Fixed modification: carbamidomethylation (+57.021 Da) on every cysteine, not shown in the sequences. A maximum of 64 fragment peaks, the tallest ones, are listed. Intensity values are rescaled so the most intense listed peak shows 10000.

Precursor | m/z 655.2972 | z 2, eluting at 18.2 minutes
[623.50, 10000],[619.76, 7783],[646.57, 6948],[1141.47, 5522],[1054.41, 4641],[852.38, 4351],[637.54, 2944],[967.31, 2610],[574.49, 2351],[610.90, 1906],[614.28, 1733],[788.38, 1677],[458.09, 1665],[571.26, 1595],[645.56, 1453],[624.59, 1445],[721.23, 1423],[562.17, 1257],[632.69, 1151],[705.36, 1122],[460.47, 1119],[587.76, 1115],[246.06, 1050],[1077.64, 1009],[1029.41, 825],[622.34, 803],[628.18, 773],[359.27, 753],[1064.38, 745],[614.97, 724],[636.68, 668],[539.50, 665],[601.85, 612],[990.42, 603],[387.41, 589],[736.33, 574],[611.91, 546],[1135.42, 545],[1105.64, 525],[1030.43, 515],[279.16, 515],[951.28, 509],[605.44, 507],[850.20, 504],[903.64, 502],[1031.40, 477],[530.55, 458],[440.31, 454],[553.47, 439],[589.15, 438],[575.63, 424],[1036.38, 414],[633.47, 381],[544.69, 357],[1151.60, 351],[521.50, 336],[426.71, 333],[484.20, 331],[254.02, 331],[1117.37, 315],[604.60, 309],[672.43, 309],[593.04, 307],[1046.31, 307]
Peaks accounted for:
619.76,y11^2
646.57,p-H2O^2
1141.47,y10
1054.41,y9
852.38,y7
967.31,y8
610.90,y11-H2O^2
458.09,b5
571.26,y10^2 or b6-H2O
721.23,y6
562.17,y10-H2O^2
246.06,y2
359.27,y3
1064.38,b10
736.33,b7
1135.42,b11
951.28,b9
850.20,b8
589.15,b6
426.71,y7^2
484.20,y8^2
1117.37,b11-H2O
1046.31,b10-H2O
Plausible peptides: {"APSSDMM[Oxidation]NTLAR": 0.65, "APSSDM[Oxidation]MNTLAR": 0.30}
The peaks do not settle the modification site.
Measured neutral mass: 1308.580 Da

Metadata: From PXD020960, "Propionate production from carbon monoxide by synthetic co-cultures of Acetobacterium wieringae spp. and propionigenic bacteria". Organisms in this study: Acetobacterium wieringae and Anaerotignum neopropionicum DSM 3847. The study asks how a synthetic co-culture of the carboxydotrophic acetogen Acetobacterium wieringae strain JM and the propionigenic Anaerotignum neopropionicum converts carbon monoxide into propionate. Co-cultures grown on CO with acetate were sampled for proteomics at the acetogenic phase (day 4) and at later propionigenic phases (days 11 and 15); gel lanes were cut into slices and measured separately. Sample conditions: strain: Acetobacterium wieringae strain JM + Anaerotignum neopropionicum DSM 3847; material: cell pellet; treatment: carbon monoxide with 20 mM acetate; medium: basal medium with 1 mM formate, 0.1 g/L yeast extract, 20 mM acetate, CO/N2/CO2 (50:30:20) headspace; time: day 15; extract: SDS lysate, in-gel trypsin digest; fraction: gel slice 2. The protease used was trypsin. Mass spectrometer: LTQ Orbitrap. Fragmentation method: CID. Fragments were measured at unit resolution, so match them within 0.5 m/z.